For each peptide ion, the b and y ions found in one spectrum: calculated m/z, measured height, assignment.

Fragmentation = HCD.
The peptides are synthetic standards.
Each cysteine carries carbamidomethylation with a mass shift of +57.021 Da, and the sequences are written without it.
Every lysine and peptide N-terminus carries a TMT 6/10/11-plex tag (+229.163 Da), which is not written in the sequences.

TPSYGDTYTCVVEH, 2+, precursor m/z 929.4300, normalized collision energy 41
* (156.077,100.0) <y1+>
* (285.119,14.0) <y2+>
* (331.218,50.0) <b1+>
* (384.188,9.0) <y3+>
* (483.256,1.0) <y4+>
* (515.303,21.0) <b3+>
* (678.366,16.0) <b4+>
* (735.387,10.0) <b5+>
* (850.414,55.0) <b6+>
* (951.462,35.0) <b7+>
* (1114.525,9.0) <b8+>
* (1215.573,5.0) <b9+>
* (1375.604,3.0) <b10+>

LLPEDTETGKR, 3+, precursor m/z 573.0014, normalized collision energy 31
* (175.119,5.0) <y1+>
* (343.254,10.0) <b1+>
* (345.727,24.0) <y4++>
* (456.338,19.0) <b2+>
* (460.772,100.0) <y6++>
* (518.285,12.0) <y7++>
* (631.333,29.0) <y9++>
* (682.434,7.0) <b4+>
* (687.875,19.0) <y10++>
* (771.943,9.0) <b10++>
* (797.461,37.0) <b5+>
* (898.508,2.0) <b6+>
* (1027.551,6.0) <b7+>
* (1261.659,2.0) <y9+>

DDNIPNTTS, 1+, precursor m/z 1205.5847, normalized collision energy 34
* (345.197,8.0) <b1+>
* (460.224,36.0) <b2+>
* (519.241,7.0) <y5+>
* (574.267,100.0) <b3+>
* (632.325,1.0) <y6+>
* (687.351,54.0) <b4+>
* (784.404,3.0) <b5+>
* (898.447,5.0) <b6+>
* (999.494,2.0) <b7+>
* (1100.542,1.0) <b8+>

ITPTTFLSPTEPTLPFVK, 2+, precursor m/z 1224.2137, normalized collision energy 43
* (343.254,86.0) <b1+>
* (376.276,71.0) <y1+>
* (444.302,82.0) <b2+>
* (475.344,34.0) <y2+>
* (541.355,2.0) <b3+>
* (622.413,9.0) <y3+>
* (642.402,16.0) <b4+>
* (719.465,100.0) <y4+>
* (743.450,29.0) <b5+>
* (832.549,9.0) <y5+>
* (890.518,29.0) <b6+>
* (933.597,2.0) <y6+>
* (1003.603,19.0) <b7+>
* (1030.650,13.0) <y7+>
* (1090.635,16.0) <b8+>
* (1159.692,1.0) <y8+>
* (1260.740,1.0) <y9+>
* (1288.735,1.0) <b10+>
* (1357.793,3.0) <y10+>
* (1417.778,2.0) <b11+>

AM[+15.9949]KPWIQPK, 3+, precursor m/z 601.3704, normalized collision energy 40
* (237.168,2.0) <y2++>
* (301.207,12.0) <b1+>
* (376.276,22.0) <y1+>
* (403.254,3.0) <b3++>
* (448.243,2.0) <b2+>
* (473.328,100.0) <y2+>
* (544.820,7.0) <b5++>
* (601.387,21.0) <y3+>
* (665.391,3.0) <b7++>
* (677.934,6.0) <y7++>
* (714.471,10.0) <y4+>
* (805.501,1.0) <b3+>
* (900.550,4.0) <y5+>
* (997.603,23.0) <y6+>

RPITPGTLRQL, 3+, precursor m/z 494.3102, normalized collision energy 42
* (132.102,17.0) <y1+>
* (193.639,29.0) <b1++>
* (260.160,8.0) <y2+>
* (298.708,11.0) <b3++>
* (349.232,22.0) <b4++>
* (386.271,21.0) <b1+>
* (392.737,22.0) <y7++>
* (397.758,2.0) <b5++>
* (416.262,16.0) <y3+>
* (426.269,32.0) <b6++>
* (443.261,1.0) <y8++>
* (476.793,82.0) <b7++>
* (483.324,21.0) <b2+>
* (529.346,16.0) <y4+>
* (533.335,32.0) <b8++>
* (596.408,5.0) <b3+>
* (611.385,8.0) <b9++>
* (630.393,20.0) <y5+>
* (687.415,65.0) <y6+>
* (697.456,6.0) <b4+>
* (784.468,100.0) <y7+>
* (851.530,5.0) <b6+>
* (885.515,10.0) <y8+>
* (952.578,9.0) <b7+>
* (998.599,2.0) <y9+>
* (1065.662,1.0) <b8+>
* (1095.652,15.0) <y10+>

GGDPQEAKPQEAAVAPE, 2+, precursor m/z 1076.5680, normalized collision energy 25
* (245.113,5.0) <y2+>
* (316.150,2.0) <y3+>
* (459.240,37.0) <b3+>
* (621.348,2.0) <b8++>
* (798.425,5.0) <b11++>
* (798.925,2.0) <y13++>
* (813.394,2.0) <b6+>
* (833.944,6.0) <b12++>
* (869.462,14.0) <b13++>
* (884.431,1.0) <b7+>
* (911.447,3.0) <y9+>
* (918.996,50.0) <b14++>
* (954.515,100.0) <b15++>
* (1003.041,1.0) <b16++>
* (1241.689,3.0) <b8+>
* (1693.896,1.0) <y14+>

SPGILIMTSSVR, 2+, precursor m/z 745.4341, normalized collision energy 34
* (175.119,29.0) <y1+>
* (274.187,2.0) <y2+>
* (317.202,100.0) <b1+>
* (361.219,3.0) <y3+>
* (448.251,3.0) <y4+>
* (471.276,11.0) <b3+>
* (549.299,4.0) <y5+>
* (584.361,18.0) <b4+>
* (587.337,6.0) <y11++>
* (680.340,13.0) <y6+>
* (697.445,25.0) <b5+>
* (793.424,14.0) <y7+>
* (810.529,19.0) <b6+>
* (906.508,13.0) <y8+>
* (941.569,9.0) <b7+>
* (1019.592,4.0) <y9+>
* (1042.617,4.0) <b8+>
* (1076.613,5.0) <y10+>
* (1129.649,3.0) <b9+>
* (1173.666,61.0) <y11+>
* (1216.681,2.0) <b10+>
* (1315.749,4.0) <b11+>

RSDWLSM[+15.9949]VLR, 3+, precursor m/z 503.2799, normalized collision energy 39
* (175.119,14.0) <y1+>
* (193.639,2.0) <b1++>
* (237.155,2.0) <b2++>
* (288.203,2.0) <y2+>
* (294.669,100.0) <b3++>
* (387.271,4.0) <y3+>
* (387.708,6.0) <b4++>
* (444.250,4.0) <b5++>
* (487.766,7.0) <b6++>
* (561.284,5.0) <b7++>
* (561.784,3.0) <y9++>
* (588.330,2.0) <b3+>
* (610.818,1.0) <b8++>
* (621.339,3.0) <y5+>
* (774.410,1.0) <b4+>
* (920.502,1.0) <y7+>